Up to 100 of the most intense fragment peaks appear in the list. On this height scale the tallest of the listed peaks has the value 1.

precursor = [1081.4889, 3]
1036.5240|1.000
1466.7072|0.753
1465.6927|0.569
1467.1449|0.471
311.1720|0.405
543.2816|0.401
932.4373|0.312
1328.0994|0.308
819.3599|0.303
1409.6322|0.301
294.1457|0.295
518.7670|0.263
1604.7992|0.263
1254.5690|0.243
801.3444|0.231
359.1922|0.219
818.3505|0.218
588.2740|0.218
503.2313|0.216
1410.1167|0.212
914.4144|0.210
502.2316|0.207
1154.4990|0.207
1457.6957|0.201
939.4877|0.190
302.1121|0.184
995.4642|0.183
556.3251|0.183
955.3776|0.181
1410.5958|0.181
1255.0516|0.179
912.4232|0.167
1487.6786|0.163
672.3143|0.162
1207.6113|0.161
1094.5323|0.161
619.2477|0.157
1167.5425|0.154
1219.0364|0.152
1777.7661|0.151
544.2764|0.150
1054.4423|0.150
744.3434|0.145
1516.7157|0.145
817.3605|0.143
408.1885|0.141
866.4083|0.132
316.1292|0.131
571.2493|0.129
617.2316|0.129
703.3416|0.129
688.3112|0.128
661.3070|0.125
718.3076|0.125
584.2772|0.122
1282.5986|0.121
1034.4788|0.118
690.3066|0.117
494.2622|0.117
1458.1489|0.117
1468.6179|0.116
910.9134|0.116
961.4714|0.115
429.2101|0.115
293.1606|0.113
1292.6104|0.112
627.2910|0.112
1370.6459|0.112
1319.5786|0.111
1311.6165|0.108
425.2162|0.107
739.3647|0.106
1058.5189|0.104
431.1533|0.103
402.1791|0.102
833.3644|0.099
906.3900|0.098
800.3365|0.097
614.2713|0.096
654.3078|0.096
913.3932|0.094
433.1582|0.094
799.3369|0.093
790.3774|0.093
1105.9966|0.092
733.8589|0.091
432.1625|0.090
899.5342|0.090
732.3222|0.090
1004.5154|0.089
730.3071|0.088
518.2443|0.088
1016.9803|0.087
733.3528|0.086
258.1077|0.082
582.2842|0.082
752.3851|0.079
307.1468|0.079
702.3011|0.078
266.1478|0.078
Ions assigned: {"359.1922": "y3 +PDK", "543.2816": "y5 +PS", "672.3143": "y6 +E", "939.4877": "y9 +PGI", "1036.5240": "y10 +P", "518.7670": "y10++", "1465.6927": "y14", "733.3528": "y14++", "910.9134": "y17++ +AFD[+21.9819]", "1154.4990": "y21++", "1219.0364": "y22++ +E", "1254.5690": "y23++ +A", "1328.0994": "y24++ +F", "1409.6322": "y25++ +Y", "311.1720": "b3 +NPV", "425.2162": "b4 +N", "588.2740": "b5 +Y", "1034.4788": "b9", "1777.7661": "b15", "654.3078": "y6-H2O", "1319.5786": "y24-NH3++", "1458.1489": "y26-NH3++", "293.1606": "b3-H2O", "294.1457": "b3-NH3", "408.1885": "b4-NH3", "571.2493": "b5-NH3", "718.3076": "b6-NH3", "494.2622": "int(PPGIE)", "733.8589": "y14++ isotope", "1466.7072": "y14 isotope"}
What it could be: {"NPVNYFAEVEQMAFDPSNMPPGIEPSPDK with a sodium ion in place of a proton (+21.982 Da); the site is not settled": 0.90}
Protein match: Catalase (Cat, G3GYY6)
Position in protein: 349-377
Taxon: Cricetulus griseus
Observed mass: 3241.445 Da

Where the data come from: The sample was taken from Cricetulus griseus. Conditions of this sample: strain: CHO-K1 (monoclonal antibody producing); material: cells; medium: SFM-II; treatment: temperature shift to 31 °C. The peptides come from proteins digested with trypsin. Note that the data were acquired on Orbitrap Eclipse with HCD fragmentation.